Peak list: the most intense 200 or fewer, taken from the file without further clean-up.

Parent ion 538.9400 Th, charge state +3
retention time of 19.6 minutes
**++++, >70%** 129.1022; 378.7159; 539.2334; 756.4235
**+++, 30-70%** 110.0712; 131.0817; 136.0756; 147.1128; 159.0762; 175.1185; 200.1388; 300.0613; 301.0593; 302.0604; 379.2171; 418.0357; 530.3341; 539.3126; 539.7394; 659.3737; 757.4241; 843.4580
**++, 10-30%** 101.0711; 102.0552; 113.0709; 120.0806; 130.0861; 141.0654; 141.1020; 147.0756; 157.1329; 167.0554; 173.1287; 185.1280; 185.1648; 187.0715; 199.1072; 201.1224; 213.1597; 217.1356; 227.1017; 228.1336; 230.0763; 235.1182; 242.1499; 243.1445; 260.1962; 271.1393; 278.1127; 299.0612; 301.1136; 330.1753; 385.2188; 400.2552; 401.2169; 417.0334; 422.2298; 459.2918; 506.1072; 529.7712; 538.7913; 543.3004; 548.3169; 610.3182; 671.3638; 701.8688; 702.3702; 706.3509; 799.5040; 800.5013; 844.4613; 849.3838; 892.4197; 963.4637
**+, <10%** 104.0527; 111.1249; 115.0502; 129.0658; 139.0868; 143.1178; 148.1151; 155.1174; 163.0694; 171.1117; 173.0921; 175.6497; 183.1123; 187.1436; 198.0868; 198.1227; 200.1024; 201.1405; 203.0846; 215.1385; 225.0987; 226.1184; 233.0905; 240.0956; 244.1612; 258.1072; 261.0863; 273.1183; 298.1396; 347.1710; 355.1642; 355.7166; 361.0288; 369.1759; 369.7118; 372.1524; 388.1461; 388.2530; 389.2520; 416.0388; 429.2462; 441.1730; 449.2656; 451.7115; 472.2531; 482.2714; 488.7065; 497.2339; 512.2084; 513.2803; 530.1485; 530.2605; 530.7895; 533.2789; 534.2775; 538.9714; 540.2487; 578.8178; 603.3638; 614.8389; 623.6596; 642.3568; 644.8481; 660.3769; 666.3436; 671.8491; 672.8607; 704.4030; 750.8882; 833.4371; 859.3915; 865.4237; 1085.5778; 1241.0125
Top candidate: GTNDAAK(+114.04)SPEAAQLK
Posterior probability: 0.99
Lower-ranked matches: -
Modified residues: a diglycine remnant of ubiquitin on K7
Formula: C66H111N21O26
Error: -1.7 ppm
Matched intensity: 39%
Observed mass: 1613.798 Da
Residues the ladder does not order: G1-T2
Ions assigned:
ion	m/z
imm Q	101.0711
imm E	102.0552
y1-H2O	129.1022
y1-NH3	130.0861
a2	131.0817
b2-H2O	141.0654
y1	147.1128
y1 iso1	148.1151
b2	159.0762
internal-DAA	258.1072
y2	260.1962
internal-AAQ	271.1393
b3	273.1183
internal-PEA	298.1396
internal-NDA	301.1136
internal-PEAA	369.1759
y7-H2O^2	369.7118
internal-NDAA	372.1524
y7^2	378.7159
y7^2 iso1	379.2171
internal-AAK(+114.04)	385.2188
b4	388.1461
y3	388.2530
internal-AK(+114.04)S	401.2169
y8^2	422.2298
b5-H2O	441.1730
y4	459.2918
internal-AAK(+114.04)S	472.2531
internal-PEAAQ	497.2339
b6-H2O	512.2084
y5	530.3341
y9^2	543.3004
y10^2	578.8178
internal-PEAAQL	610.3182
y6	659.3737
y6 iso1	660.3769
y12^2	671.8491
y7	756.4235
y7 iso1	757.4241
y8	843.4580
y8 iso1	844.4613
b8	859.3915

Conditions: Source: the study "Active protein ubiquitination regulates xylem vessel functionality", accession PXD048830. The sample derives from Arabidopsis thaliana. Arabidopsis seedlings carrying inducible VND7-VP16-GR, vector control, and seiv6 or seiv9 suppressor mutants were treated with dexamethasone or DMSO for 6 h. Ubiquitinated peptides were enriched and profiled to see how VND7 induction changes ubiquitination and how seiv mutations disturb it. The sample: material: seedling; treatment: dexamethasone (DEX); dose: 10 uM; time: 6 h; medium: Murashige and Skoog medium; extract: ubiquitin remnant (K-ε-GG) peptide immunoprecipitation. The enzyme used for digestion was trypsin. Recorded with HCD fragmentation (instrument: Q Exactive Plus).